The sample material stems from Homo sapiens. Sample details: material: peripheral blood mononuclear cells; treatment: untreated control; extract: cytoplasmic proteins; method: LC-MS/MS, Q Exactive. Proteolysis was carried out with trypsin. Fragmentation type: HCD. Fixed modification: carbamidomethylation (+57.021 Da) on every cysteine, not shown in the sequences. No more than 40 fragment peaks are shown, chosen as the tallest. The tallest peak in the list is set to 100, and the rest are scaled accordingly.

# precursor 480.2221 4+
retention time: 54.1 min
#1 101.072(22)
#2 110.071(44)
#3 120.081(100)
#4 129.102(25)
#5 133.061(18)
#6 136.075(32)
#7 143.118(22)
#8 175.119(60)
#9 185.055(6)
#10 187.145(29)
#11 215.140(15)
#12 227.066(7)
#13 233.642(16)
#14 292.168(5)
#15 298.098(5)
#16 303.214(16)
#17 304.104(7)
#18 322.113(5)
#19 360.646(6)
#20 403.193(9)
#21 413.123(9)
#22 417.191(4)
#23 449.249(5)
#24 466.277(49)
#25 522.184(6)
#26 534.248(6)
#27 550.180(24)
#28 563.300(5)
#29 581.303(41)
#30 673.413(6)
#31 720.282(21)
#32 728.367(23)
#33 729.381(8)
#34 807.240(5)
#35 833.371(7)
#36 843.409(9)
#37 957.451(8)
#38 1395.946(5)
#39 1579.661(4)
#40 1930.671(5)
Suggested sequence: DCHHLGIQNN[Deamidated]FDYKR (prob. 75%); or DCHHLGIQN[Deamidated]NFDYKR (prob. 20%)
Protein: Deoxynucleoside triphosphate triphosphohydrolase SAMHD1 (SAMHD1, Q9Y3Z3); Taxon: Homo sapiens
Marked peaks, taking the likeliest candidate: 101.072 = immonium Q; 110.071 = immonium H; 120.081 = immonium F; 136.075 = immonium Y; 175.119 = y1; 233.642 = y3(2+); 292.168 = YK internal; 298.098 = CH internal; 303.214 = y2; 360.646 = b6(2+); 413.123 = b3; 417.191 = b7(2+); 449.249 = y3-NH3; 466.277 = y3; 522.184 = a4; 534.248 = y8-H2O(2+); 550.180 = b4; 563.300 = y4-H2O; 581.303 = y4; 720.282 = b6; 728.367 = y5; 833.371 = b7; 843.409 = y6; 957.451 = y7